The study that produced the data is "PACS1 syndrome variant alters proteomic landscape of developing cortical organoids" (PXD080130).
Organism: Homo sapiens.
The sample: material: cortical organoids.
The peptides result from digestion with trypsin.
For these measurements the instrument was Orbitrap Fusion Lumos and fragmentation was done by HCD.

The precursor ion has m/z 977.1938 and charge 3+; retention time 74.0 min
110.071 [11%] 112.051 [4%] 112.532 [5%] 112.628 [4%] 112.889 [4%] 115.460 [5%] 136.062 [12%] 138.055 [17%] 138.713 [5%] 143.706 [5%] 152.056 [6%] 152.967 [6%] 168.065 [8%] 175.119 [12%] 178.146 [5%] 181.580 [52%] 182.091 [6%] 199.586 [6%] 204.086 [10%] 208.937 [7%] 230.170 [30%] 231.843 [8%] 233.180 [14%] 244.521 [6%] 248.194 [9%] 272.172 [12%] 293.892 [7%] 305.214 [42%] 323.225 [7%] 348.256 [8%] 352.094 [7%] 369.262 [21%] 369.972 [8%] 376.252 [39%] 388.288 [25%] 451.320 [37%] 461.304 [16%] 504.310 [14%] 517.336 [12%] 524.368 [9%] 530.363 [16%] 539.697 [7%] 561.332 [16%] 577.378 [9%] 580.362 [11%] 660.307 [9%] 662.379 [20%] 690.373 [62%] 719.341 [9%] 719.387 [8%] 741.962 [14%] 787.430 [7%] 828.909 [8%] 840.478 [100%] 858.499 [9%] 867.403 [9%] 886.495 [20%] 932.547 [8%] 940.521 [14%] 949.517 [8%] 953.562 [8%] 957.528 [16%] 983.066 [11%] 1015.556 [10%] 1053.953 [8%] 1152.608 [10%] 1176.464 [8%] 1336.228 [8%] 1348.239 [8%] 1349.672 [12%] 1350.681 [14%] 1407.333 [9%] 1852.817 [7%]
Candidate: (+304.21)-AQGEPVAGHES(+79.97)PK(+304.21)IPYEK(+304.21), 99%
Modifications: a TMTpro tag on the N-terminus, phosphorylation on S11, a TMTpro tag on K13 and a TMTpro tag on K18; Molecular formula: C110[13C]21H209N26[15N]6O40P; Error: +0.9 ppm; Explained intensity: 46%; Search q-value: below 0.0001; Source protein: Protein transport protein Sec31A (SEC31A, O94979); Residues: 789-806; Organism: Homo sapiens; Observed mass: 2928.560 Da
Fragment assignments:
  110.071 H immonium
  305.214 intact tag
  348.256 a1
  376.252 b1
  451.320 y1
  504.310 b2
  561.332 b3
  580.362 y2
  662.379 a4
  690.373 b4
  741.962 y7(2+)
  787.430 b5
  840.478 y4
  858.499 a6
  886.495 b6
  953.562 y5
  957.528 b7
  1349.672 b11-H3PO4
  1350.681 b11-H3PO4+i